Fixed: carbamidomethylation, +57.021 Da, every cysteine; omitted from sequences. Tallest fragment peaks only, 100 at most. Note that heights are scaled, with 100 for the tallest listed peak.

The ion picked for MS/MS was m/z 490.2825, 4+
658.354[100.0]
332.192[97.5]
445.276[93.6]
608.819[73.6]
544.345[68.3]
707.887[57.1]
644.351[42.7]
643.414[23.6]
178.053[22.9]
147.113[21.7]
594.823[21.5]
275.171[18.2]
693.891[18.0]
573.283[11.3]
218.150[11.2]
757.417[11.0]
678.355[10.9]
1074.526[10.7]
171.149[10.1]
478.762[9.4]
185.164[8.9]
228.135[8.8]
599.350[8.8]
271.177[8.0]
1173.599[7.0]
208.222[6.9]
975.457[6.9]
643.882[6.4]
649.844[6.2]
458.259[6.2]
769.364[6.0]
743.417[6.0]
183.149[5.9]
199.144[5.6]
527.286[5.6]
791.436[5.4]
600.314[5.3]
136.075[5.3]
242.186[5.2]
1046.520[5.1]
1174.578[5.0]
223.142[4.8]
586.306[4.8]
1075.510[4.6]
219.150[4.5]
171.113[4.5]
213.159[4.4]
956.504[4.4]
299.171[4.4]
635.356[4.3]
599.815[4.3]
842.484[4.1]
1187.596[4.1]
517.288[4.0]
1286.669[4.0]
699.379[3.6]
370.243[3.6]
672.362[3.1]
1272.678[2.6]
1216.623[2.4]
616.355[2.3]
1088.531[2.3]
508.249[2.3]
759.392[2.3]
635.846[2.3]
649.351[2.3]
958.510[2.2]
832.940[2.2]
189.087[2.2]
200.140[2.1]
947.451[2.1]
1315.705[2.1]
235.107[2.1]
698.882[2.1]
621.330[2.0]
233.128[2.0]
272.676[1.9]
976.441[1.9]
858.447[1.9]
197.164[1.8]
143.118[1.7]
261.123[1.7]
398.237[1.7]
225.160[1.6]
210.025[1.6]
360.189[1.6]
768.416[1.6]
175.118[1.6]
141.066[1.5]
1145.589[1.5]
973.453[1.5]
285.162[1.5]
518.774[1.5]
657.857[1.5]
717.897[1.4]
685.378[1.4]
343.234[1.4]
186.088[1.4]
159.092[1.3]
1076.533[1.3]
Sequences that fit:
- KLTDDVQRPYVVVLGGAK (0.99)
Mods: none
Formula: C88H148N24O26
Calculated monoisotopic mass: 1957.0997 Da
Precursor error: +0.6 ppm
Matched intensity: 71%
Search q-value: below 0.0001
Species: Amycolatopsis mediterranei
Order not shown by the fragments: K1-L2, Q7-R8
Fragment matches: 136.075 Imm-Y; 143.118 internal LG-CO; 147.113 y1; 171.113 internal LG; 171.149 internal VV-CO; 185.164 internal VL-CO; 186.088 internal GGA; 199.144 internal VV; 200.140 y2-H2O; 213.159 internal VL; 218.150 y2; 223.142 y5 2+; 225.160 b2-NH3; 228.135 internal VQ; 233.128 internal PY-CO; 242.186 b2; 261.123 internal PY; 272.676 y6 2+; 275.171 y3; 299.171 internal LGGA; 332.192 y4; 343.234 b3; 360.189 internal PYV; 445.276 y5; 458.259 b4; 478.762 b8 2+; 518.774 b9-NH3 2+; 527.286 b9 2+; 544.345 y6; 573.283 b5; 599.815 b10-H2O 2+; 600.314 b10-H2O 2+ 13C; 608.819 b10 2+; 643.414 y7; 643.882 y12 2+; 649.351 b11-H2O 2+; 649.844 b11-NH3 2+; 658.354 b11 2+; 672.362 b6; 698.882 b12-H2O 2+; 699.379 b12-NH3 2+; 707.887 b12 2+; 757.417 b13 2+; 1216.623 b10; 1315.705 b11

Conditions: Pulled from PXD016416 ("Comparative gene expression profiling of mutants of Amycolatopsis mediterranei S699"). Derived from Amycolatopsis mediterranei S699. Sample details: material: cells. Protease for the digest: trypsin. MS/MS acquired on Q Exactive.